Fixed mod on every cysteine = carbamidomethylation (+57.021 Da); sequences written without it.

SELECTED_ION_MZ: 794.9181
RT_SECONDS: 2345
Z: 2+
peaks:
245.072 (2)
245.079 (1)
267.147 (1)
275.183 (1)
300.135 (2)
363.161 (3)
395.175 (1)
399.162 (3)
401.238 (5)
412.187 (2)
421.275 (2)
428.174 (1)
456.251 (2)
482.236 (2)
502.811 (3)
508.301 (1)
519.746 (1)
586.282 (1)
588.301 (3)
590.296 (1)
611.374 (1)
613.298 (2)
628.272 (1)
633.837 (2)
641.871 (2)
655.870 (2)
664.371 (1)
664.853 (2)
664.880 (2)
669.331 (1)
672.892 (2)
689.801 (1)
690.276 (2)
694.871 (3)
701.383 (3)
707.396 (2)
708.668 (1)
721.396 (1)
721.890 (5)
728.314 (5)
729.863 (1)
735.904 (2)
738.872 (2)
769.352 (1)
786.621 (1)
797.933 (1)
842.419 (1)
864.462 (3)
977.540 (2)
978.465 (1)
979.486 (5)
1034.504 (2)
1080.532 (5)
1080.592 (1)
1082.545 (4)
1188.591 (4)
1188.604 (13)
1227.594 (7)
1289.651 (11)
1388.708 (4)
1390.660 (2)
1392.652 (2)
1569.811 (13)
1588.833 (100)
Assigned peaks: 399.162 (y3), 613.298 (y5), 728.314 (y6), 978.465 (y8), 1188.604 (y10), 1289.651 (y11), 1388.708 (y12), 694.871 (y12++), 401.238 (b4), 611.374 (b6), 664.371 (b12++), 721.396 (b13++), 245.079 (y2-NH3), 586.282 (y10-NH3++), 729.863 (y13-NH3++), 1588.833 (prec)
Possible identities:
1. ISVTPLHIDLTHNE (prob. 99%)
Elemental formula: C70H113N19O23
Monoisotopic mass: 1587.8257 Da
Error: -2.5 ppm
Protein match: 5'-nucleotidase SurE (surE, B8GX52)
Residues: 231-244
Species: Caulobacter vibrioides
Specificity: one end was not made by the enzyme
Order taken from the database: I1-S2, P5-L6, H7-I8, L10-T11

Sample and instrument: The sample under study is from Caulobacter vibrioides NA1000. Sample details: strain: NA1000; medium: PYE. Protein digestion was performed with trypsin. Analysis was carried out on timsTOF Pro.